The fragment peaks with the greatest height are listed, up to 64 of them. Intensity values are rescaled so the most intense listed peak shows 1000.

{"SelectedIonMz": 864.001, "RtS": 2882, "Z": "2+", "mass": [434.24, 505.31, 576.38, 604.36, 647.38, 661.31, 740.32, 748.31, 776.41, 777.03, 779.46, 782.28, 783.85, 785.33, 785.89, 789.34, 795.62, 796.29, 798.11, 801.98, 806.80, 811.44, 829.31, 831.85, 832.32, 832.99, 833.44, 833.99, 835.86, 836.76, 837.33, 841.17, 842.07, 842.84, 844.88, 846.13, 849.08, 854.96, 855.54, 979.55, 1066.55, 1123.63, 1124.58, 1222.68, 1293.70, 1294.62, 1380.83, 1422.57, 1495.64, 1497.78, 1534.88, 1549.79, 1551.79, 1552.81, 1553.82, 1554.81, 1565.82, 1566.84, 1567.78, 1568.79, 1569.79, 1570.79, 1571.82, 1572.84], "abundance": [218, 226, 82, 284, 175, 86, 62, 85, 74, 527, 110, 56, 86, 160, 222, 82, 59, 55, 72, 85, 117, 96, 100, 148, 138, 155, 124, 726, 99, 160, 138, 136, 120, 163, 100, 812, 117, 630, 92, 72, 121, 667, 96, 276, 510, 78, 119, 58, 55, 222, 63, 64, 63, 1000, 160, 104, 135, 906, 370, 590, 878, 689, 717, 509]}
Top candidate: [+304.2071]-EAVGSSLK[+304.2071]GDR, 99%
Chemical formula: C61[13C]14H129N17[15N]4O24
Backbone bonds with an ion: 8 of 10
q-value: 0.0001
Protein match: Delta-aminolevulinic acid dehydratase (KY5_4543, A0A291QCY3)
Precursor neutral mass: 1725.987 Da
Explained peaks:
b1+: 434.24
b2+: 505.31
a3+: 576.38
b3+: 604.36
y10++: 647.38
b4+: 661.31
b5+: 748.31
b10++: 777.03
y4+: 779.46
parent-H2O++: 854.96
y6+: 979.55
y7+: 1066.55
y8+: 1123.63
y8+ M+1: 1124.58
y9+: 1222.68
y10+: 1293.70
y10+ M+1: 1294.62
b8+: 1380.83
b10-H2O+: 1534.88
b10+: 1552.81
b10+ M+1: 1553.82

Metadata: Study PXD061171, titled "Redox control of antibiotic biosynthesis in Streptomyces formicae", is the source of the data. Species of origin: Streptomyces formicae. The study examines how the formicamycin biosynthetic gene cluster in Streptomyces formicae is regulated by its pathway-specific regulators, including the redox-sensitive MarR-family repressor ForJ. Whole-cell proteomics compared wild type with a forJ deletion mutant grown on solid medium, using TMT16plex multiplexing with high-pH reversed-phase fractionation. Sample details: material: whole-cell biomass; medium: SFM agar; time: 5 days growth. The digest was prepared with trypsin. MS/MS on Orbitrap Eclipse, fragmentation by CID. Low-resolution MS/MS; allow 0.5 m/z on fragment masses.